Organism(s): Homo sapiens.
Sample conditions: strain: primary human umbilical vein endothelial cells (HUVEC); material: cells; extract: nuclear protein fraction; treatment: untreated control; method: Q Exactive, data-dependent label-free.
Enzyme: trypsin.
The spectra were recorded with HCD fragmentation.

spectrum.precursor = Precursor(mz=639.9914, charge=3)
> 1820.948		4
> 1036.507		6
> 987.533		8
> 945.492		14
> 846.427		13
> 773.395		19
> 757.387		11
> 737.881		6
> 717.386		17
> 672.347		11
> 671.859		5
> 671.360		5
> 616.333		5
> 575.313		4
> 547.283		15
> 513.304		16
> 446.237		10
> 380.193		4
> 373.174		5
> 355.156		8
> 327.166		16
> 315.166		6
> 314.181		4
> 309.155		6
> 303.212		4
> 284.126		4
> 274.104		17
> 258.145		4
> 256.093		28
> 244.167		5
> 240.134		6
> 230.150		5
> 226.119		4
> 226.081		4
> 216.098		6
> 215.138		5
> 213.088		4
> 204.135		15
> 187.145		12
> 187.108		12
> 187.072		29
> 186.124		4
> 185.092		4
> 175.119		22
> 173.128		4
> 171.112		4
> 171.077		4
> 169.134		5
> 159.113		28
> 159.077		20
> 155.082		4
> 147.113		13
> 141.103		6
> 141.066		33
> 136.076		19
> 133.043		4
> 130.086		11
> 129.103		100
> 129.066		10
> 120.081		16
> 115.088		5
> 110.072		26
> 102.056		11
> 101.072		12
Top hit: ADSVAN[Deamidated]QGTKVEGITNQGK
Certainty: 0.55
Not ruled out: ADSVANQ[Deamidated]GTKVEGITNQGK [0.45]
The site of the modification is ambiguous.
Peak assignments (top candidate): 147.113 is y1; 204.135 is y2; 446.237 is y4; 547.283 is y5; 717.386 is y7; 846.427 is y8; 945.492 is y9; 616.333 is y12++; 737.881 is y14++; 773.395 is y15++; 187.072 is b2; 274.104 is b3; 373.174 is b4; 129.103 is y1-H2O; 130.086 is y1-NH3; 186.124 is y2-H2O; 187.108 is y2-NH3; 314.181 is y3-H2O; 315.166 is y3-NH3; 671.360 is y13-H2O++; 671.859 is y13-NH3++; 256.093 is b3-H2O; 355.156 is b4-H2O; 159.077 is a2; 240.134 is int. SVA-H2O; 258.145 is int. SVA; 101.072 is immonium Q; 102.056 is immonium E